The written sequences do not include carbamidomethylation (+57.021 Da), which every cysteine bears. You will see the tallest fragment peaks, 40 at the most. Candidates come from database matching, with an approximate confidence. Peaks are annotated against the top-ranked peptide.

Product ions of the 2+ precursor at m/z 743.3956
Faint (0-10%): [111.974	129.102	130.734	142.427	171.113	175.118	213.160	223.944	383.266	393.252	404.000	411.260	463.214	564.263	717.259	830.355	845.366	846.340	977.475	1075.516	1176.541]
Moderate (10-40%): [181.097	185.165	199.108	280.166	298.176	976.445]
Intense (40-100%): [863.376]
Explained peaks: 129.102 is y1-H2O, 171.113 is internal-PT-CO, 181.097 is internal-PT-H2O, 185.165 is a2, 199.108 is internal-PT, 213.160 is b2, 280.166 is internal-VPT-H2O, 298.176 is internal-VPT, 383.266 is a4, 393.252 is b4-H2O, 411.260 is b4, 463.214 is y4, 564.263 is y5, 845.366 is y8-H2O, 846.340 is y8-NH3, 863.376 is y8, 1075.516 is y10
Candidate sequences:
* IVPTVIPSDTSNDK [0.90]
Precursor error: +3.0 ppm
Matched intensity: 86%
Bonds covered: 5 of 13
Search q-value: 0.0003
Protein match: Hemin-binding protein B (hbpB, S5ZS42)
Location: 363-376
Neutral mass: 1484.777 Da

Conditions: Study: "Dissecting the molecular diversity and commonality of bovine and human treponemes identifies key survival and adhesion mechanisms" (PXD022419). Experimental condition: organism: Treponema pedis; material: cell pellet. Digestion: trypsin. The instrument in this experiment was Q Exactive.